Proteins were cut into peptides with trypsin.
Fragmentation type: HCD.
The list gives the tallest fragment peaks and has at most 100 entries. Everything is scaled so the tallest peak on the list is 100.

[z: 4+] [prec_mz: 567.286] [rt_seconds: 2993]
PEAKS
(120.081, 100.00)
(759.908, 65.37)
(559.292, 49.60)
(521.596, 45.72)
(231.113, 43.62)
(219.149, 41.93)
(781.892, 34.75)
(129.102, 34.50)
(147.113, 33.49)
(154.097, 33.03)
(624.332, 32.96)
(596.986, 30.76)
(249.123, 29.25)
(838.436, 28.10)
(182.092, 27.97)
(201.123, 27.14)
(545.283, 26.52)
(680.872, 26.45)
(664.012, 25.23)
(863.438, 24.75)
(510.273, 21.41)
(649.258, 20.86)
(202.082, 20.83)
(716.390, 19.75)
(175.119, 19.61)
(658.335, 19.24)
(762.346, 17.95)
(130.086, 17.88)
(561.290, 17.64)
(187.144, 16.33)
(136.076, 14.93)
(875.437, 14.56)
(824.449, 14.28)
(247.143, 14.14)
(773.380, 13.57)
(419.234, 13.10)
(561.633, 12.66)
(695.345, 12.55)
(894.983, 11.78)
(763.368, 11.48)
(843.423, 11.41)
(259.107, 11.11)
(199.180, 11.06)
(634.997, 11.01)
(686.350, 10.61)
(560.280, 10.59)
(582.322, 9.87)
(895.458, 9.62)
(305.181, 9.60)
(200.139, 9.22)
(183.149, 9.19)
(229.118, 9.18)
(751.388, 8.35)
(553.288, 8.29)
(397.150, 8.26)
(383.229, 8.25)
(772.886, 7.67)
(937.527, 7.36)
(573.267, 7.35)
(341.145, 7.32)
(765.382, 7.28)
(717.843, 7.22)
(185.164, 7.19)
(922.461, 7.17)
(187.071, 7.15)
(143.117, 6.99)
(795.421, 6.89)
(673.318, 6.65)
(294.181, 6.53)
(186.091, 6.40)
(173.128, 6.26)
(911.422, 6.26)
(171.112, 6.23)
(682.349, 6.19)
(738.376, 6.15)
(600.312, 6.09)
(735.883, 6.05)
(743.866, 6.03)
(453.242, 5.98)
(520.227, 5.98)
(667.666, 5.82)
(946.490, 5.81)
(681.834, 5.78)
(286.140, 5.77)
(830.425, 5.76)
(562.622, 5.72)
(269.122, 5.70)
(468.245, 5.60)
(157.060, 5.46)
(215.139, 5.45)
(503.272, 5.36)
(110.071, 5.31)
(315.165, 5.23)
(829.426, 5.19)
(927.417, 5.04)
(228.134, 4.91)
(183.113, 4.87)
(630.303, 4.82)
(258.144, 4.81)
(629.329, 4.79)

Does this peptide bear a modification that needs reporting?
None.

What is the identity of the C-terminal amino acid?
Lysine (K)

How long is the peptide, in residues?
20 residues long.

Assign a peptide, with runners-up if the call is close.
EFSNLISLGTDRRLDEDSAK (prob. 0.99)

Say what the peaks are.
F immonium (120.081); y15^3 (559.292); y14^3 (521.596); y14^2 (781.892); y1-18 (129.102); y1 (147.113); y16^3 (596.986); a2 (249.123); y15^2 (838.436); y2-17 (201.123); y9^2 (545.283); y18^3 (664.012); b12-18^2 (658.335); y1-17 (130.086); b7-18 (773.380); y16^2 (894.983); b2-18 (259.107); y17^3 (634.997); b6-18 (686.350); y3 (305.181); y2-18 (200.139); y14-18^2 (772.886); b5-18 (573.267); y12-17^2 (673.318); y13^2 (738.376); y12^2 (681.834); int SNL (315.165); y15-18^2 (829.426); int SLG (258.144)
Likely interfering peptide: DIKPQLELIEDEEK (3+, m/z 566.96): b2 (229.118); y4 (520.227); b5 (582.322); y6 (762.346); b7 (824.449); y7 (875.437)